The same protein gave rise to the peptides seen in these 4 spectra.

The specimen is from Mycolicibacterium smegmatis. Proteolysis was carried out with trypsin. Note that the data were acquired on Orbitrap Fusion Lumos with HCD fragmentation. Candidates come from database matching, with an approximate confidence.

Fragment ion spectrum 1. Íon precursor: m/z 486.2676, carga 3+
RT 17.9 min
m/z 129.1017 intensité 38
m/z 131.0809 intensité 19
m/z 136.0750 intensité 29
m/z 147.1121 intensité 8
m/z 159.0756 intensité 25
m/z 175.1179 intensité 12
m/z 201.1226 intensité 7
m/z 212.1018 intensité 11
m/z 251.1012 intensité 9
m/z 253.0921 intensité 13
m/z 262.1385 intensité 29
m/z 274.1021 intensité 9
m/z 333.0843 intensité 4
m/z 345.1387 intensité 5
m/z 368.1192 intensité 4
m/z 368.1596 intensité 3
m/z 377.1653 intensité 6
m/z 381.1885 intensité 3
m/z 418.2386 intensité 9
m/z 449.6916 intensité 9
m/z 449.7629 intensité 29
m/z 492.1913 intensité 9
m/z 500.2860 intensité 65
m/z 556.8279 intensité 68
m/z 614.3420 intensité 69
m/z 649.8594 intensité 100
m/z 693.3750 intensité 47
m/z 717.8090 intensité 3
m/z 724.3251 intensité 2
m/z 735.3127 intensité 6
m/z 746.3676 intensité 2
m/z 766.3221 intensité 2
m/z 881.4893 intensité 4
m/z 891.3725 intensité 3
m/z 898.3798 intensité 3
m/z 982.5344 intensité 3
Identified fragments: 175.1179: y1, 418.2386: y4, 449.7629: y9^2, 500.2860: y10^2, 556.8279: y11^2, 614.3420: y12^2, 649.8594: y13^2, 693.3750: y14^2, 159.0756: b2, 345.1387: b4, 881.4893: y9-NH3, 982.5344: y10-NH3, 212.1018: b3-H2O, 131.0809: a2, 201.1226: int. VT, 274.1021: int. SAD
Call: ASADLTGRAPVTAAR
Estimated probability: 99%
Alternatives: none

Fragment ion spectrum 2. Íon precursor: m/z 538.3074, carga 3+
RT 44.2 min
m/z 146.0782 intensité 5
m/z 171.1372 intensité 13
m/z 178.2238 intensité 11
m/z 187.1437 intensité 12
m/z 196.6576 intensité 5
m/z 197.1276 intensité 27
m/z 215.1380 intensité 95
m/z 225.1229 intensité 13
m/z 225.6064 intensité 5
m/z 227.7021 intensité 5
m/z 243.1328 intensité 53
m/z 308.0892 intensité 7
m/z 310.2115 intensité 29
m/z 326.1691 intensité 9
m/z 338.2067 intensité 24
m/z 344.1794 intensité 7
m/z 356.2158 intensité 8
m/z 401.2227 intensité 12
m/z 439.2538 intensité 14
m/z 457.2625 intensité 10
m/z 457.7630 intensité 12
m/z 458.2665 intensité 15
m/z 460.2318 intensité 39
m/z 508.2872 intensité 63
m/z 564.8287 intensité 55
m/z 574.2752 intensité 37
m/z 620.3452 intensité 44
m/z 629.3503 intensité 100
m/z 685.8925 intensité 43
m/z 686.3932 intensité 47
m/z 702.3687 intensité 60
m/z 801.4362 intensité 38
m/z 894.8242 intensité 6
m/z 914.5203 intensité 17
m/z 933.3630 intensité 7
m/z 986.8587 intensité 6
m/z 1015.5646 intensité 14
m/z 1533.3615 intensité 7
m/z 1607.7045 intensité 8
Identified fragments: 460.2318: y4, 574.2752: y5, 702.3687: y6, 801.4362: y7, 401.2227: y7^2, 914.5203: y8, 457.7630: y8^2, 1015.5646: y9, 508.2872: y9^2, 564.8287: y10^2, 629.3503: y11^2, 685.8925: y12^2, 243.1328: b2, 356.2158: b3, 620.3452: y11-H2O^2, 225.1229: b2-H2O, 338.2067: b3-H2O, 215.1380: a2, 326.1691: int. EIT-H2O, 344.1794: int. EIT, 457.2625: int. IEIT, 686.3932: y12^2 iso1
Call: ELIEITLVKNPGMR
Estimated probability: 99%
Alternatives: none

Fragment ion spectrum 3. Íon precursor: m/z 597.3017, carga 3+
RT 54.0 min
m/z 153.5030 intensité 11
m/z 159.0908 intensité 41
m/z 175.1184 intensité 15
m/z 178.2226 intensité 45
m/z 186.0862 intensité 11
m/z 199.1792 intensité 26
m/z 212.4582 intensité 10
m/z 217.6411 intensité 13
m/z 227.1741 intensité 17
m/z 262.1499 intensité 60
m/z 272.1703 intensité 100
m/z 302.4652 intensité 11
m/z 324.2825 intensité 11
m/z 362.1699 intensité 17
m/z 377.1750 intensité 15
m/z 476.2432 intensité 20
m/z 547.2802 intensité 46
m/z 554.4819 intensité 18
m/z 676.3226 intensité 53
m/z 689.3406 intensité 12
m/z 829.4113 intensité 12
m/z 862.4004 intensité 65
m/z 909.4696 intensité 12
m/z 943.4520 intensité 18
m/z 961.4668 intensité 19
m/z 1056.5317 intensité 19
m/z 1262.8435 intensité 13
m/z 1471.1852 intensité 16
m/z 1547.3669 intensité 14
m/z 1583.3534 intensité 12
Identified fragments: 175.1184: y1, 262.1499: y2, 377.1750: y3, 476.2432: y4, 547.2802: y5, 676.3226: y6, 862.4004: y7, 961.4668: y8, 227.1741: b2, 829.4113: b9, 943.4520: y8-H2O, 199.1792: a2, 186.0862: int. GQ, 159.0908: immonium W
Call: LIATGGMGQVWEAVDSR
Estimated probability: 99%
Alternatives: none

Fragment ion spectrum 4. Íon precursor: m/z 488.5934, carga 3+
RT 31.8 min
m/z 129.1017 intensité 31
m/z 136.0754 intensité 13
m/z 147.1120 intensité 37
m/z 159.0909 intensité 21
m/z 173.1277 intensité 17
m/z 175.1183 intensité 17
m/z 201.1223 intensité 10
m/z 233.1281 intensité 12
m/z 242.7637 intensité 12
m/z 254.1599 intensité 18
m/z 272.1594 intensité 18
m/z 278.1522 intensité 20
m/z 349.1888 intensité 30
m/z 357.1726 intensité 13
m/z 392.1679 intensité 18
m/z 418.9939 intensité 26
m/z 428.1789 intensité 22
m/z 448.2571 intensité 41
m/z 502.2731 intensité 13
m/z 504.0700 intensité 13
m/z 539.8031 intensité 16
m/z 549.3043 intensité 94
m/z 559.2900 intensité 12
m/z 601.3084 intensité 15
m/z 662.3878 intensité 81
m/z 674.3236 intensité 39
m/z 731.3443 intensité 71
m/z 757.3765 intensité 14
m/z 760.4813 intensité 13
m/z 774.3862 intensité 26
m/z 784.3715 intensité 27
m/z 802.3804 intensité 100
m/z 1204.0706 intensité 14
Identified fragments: 147.1120: y1, 278.1522: y2, 349.1888: y3, 448.2571: y4, 549.3043: y5, 662.3878: y6, 254.1599: b2, 502.2731: b4, 674.3236: b6, 731.3443: b7, 802.3804: b8, 129.1017: y1-H2O, 357.1726: b7-H2O^2, 784.3715: b8-H2O, 774.3862: a8, 173.1277: int. TV-CO, 201.1223: int. TV, 272.1594: int. TVA
Call: RPFTGDGALTVAMK
Estimated probability: 99%
Alternatives: none

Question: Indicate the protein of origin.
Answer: non-specific serine/threonine protein kinase (pknA, I7F4E4).

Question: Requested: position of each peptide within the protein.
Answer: LIATGGMGQVWEAVDSR (18-34), RPFTGDGALTVAMK (215-228), ELIEITLVKNPGMR (247-260), ASADLTGRAPVTAAR (305-319).

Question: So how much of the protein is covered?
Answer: 14% of the protein: 60 of 419 residues.